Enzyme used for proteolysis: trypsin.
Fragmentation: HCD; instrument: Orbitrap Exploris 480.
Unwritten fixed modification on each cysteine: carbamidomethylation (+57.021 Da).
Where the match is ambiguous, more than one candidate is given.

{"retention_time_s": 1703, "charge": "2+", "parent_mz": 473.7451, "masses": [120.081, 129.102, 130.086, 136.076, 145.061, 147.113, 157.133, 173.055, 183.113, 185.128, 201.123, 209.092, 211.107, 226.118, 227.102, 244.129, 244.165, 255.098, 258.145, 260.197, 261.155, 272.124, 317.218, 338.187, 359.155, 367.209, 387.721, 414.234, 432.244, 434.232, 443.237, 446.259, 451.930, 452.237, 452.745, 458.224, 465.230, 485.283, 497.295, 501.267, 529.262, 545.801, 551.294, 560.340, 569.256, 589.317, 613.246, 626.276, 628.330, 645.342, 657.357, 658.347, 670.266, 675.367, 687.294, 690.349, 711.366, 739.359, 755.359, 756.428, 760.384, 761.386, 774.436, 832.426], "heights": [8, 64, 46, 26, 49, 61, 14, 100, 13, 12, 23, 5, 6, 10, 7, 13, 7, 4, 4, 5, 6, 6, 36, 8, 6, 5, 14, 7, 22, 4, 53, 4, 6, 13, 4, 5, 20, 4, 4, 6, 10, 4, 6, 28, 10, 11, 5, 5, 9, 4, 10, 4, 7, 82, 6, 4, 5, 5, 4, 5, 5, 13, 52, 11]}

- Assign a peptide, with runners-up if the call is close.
    [+43.0058]-EVDKDGLK (fairly confident)

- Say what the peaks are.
  b1 173.055 | y6 675.367 | y1-H2O 129.102 | y1 147.113 | y7 774.436 | a1 145.061 | y1-NH3 130.086 | y3 317.218 | y5 560.340 | y4 432.244 | precursor-NH3²⁺ 465.230 | y7²⁺ 387.721 | a2 244.129 | y6-H2O 657.357 | y6²⁺ 338.187 | y4-H2O 414.234 | b6-NH3 670.266 | a3 359.155 | b2 272.124 | b6 687.294 | int. VDKD 458.224 | b5-NH3 613.246 | y2 260.197 | y7-H2O 756.428

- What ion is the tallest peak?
  m/z 173.055 is labelled b1, which refers to the first residue (E), charge 1+.

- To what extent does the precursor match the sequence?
  The expected m/z is 473.7456, making the error -1.1 ppm.